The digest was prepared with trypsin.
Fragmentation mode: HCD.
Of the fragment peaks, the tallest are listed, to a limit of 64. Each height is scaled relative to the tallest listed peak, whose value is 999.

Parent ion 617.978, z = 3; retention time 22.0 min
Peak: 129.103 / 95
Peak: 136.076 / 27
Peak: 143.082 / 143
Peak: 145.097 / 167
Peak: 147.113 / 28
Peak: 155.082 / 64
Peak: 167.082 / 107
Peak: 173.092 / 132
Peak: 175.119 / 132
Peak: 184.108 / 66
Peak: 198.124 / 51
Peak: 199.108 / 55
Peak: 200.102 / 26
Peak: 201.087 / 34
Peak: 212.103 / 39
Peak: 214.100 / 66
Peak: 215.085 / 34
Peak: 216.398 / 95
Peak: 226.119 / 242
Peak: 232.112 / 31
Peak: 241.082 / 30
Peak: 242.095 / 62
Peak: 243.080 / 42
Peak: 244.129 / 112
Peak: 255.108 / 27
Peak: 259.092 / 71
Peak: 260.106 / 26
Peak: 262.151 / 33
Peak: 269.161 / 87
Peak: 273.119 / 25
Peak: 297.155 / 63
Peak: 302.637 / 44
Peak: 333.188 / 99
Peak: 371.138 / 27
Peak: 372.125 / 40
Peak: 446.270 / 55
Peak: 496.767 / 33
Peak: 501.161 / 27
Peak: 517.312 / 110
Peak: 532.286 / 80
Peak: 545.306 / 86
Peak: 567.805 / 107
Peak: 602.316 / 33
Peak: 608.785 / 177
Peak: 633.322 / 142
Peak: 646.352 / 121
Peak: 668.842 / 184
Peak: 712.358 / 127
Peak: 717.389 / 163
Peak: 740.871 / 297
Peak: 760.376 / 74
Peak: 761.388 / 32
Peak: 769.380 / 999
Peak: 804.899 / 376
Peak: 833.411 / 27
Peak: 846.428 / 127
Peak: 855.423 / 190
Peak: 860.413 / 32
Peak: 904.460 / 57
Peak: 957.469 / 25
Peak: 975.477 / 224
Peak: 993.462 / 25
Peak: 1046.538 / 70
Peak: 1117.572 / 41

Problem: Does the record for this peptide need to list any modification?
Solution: No reportable modification.

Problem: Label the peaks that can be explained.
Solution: y16(2+) = 769.380, y17(2+) = 804.899, y15(2+) = 740.871, b3-H2O = 226.119, y18(2+) = 855.423, y13(2+) = 668.842, internal AT-CO = 145.097, b2 = 143.082, y12(2+) = 633.322, internal AT = 173.092, y1 = 175.119, y14(2+) = 712.358, b3 = 244.129, y11(2+) = 567.805, y5 = 545.306, y10(2+) = 532.286, y16-H2O(2+) = 760.376, y10-NH3 = 1046.538, internal AT-H2O = 155.082, b4-H2O = 297.155, y8-NH3 = 904.460, y11-NH3 = 1117.572, y2 = 262.151, y9(2+) = 496.767, imm(Y) = 136.076, internal AGGS = 273.119

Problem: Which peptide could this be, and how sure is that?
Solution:
  AATAGGSAMAAAYGRPVSSR (0.99)
Apparently also in the isolation window: QMEEAEALASR, 2+, precursor 617.79. Ions: b2 = 260.106, y3 = 333.188, y4 = 446.270, y5 = 517.312, y6 = 646.352, y7 = 717.389, y8 = 846.428, y9 = 975.477